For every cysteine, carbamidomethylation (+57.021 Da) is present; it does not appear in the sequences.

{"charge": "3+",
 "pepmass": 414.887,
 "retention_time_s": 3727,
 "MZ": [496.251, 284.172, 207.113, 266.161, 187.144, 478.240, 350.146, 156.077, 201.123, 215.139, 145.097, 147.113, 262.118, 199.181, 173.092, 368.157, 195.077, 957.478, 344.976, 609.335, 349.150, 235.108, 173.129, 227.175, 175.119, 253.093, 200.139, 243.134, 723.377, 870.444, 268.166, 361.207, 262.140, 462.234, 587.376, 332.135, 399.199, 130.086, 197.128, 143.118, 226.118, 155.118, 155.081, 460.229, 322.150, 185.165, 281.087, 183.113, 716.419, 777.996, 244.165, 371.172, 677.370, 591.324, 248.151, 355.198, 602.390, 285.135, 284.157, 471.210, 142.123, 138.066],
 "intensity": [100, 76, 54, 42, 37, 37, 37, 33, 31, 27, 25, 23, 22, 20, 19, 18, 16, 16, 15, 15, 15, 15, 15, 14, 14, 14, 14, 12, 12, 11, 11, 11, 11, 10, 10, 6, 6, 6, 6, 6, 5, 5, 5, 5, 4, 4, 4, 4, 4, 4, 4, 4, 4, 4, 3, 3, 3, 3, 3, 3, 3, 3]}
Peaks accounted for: 147.113 = y1 +K | 284.172 = y2 +H | 399.199 = y3 +D | 496.251 = y4 +P | 609.335 = y5 +I | 723.377 = y6 +N | 870.444 = y7 +F | 957.478 = y8 +S | 173.092 = b2 +AT | 130.086 = y1-NH3 | 266.161 = y2-H2O | 478.240 = y4-H2O | 591.324 = y5-H2O | 155.081 = b2-H2O | 268.166 = b3-H2O | 355.198 = b4-H2O | 145.097 = a2 | 349.150 = internal SFN | 350.146 = internal PDH | 462.234 = internal LSFN
Candidate: ATLSFNIPDHK, confident, 99%
Modifications: none
Calculated monoisotopic mass: 1241.6404 Da
Matched intensity: 49%
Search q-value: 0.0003
Protein: Mitochondrial outer membrane protein porin 6 (KK1_003718, A0A151SRP2)
Protein positions: 76-86
Stretches of unproven order: A1-T2

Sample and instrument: The sample was prepared from Cajanus cajan. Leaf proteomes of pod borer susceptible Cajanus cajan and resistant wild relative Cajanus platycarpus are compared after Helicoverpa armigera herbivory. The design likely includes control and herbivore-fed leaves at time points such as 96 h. Sample conditions: material: leaf. Protease: trypsin. Instrument of acquisition: Q Exactive HF.